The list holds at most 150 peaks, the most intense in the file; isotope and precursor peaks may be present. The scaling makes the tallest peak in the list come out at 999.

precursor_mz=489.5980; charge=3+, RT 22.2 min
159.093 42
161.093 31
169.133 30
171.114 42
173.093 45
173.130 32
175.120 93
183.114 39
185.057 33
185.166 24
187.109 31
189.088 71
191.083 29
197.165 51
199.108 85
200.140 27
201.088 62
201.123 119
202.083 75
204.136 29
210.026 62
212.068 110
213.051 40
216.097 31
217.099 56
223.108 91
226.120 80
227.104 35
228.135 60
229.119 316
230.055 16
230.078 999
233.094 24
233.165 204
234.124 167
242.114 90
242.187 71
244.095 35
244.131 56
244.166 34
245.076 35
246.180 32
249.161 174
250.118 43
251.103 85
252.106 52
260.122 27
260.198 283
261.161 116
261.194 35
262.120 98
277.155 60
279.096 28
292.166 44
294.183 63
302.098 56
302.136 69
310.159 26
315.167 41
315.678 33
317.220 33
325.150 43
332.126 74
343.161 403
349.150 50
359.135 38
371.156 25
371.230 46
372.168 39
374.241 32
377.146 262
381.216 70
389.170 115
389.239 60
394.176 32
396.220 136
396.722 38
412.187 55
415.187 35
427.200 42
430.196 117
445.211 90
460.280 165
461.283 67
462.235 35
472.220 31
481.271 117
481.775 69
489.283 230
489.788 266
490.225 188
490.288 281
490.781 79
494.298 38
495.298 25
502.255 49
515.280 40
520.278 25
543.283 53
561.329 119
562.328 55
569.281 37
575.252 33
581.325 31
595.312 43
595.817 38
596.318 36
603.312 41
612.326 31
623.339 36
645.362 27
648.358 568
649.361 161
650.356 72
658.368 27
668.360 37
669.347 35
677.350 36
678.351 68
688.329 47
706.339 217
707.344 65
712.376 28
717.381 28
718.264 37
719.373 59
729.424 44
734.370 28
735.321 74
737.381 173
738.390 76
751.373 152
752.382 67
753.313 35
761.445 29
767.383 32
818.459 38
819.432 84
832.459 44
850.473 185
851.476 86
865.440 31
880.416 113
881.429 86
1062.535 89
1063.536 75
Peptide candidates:
#1 LYKDEGISTAELK (very high)
Elemental formula: C65H107N15O23; Calculated monoisotopic mass: 1465.7664 Da; Precursor error: +3.9 ppm; Bonds covered: 11 of 12; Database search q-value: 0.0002; Precursor neutral mass: 1465.772 Da; Stretches of unproven order: L12-K13
Interpreted peaks:
- y2-H2O+, 242.19
- a2+, 249.16
- y2+, 260.20
- b2+, 277.16
- int(DEG), 302.10
- int(TAE), 302.14
- y6-H2O++, 315.68
- y3-H2O+, 371.23
- int(STAE), 389.17
- y3+, 389.24
- int(KDEG), 430.20
- b8-NH3++, 445.21
- y4+, 460.28
- y4+ iso1, 461.28
- b4+, 520.28
- y5+, 561.33
- y5+ iso1, 562.33
- y6+, 648.36
- y6+ iso1, 649.36
- y12++, 677.35
- a6+, 678.35
- b6-H2O+, 688.33
- b6+, 706.34
- b6+ iso1, 707.34
- y7+, 761.45
- y8+, 818.46
- b7+, 819.43
- y10+, 1062.54
- y10+ iso1, 1063.54

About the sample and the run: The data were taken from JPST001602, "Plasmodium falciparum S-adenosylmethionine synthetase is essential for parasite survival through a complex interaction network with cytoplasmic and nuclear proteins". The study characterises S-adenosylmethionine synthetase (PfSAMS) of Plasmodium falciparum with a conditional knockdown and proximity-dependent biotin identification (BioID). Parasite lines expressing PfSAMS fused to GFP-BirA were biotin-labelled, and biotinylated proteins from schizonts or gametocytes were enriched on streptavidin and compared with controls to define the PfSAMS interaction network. Experimental condition: organism: Plasmodium falciparum; strain: NF54; extract: streptavidin pull-down of biotinylated proteins; method: nanoLC-MS/MS Orbitrap Exploris 480 DDA positive mode. Digestion was done with trypsin. The method of fragmentation was HCD.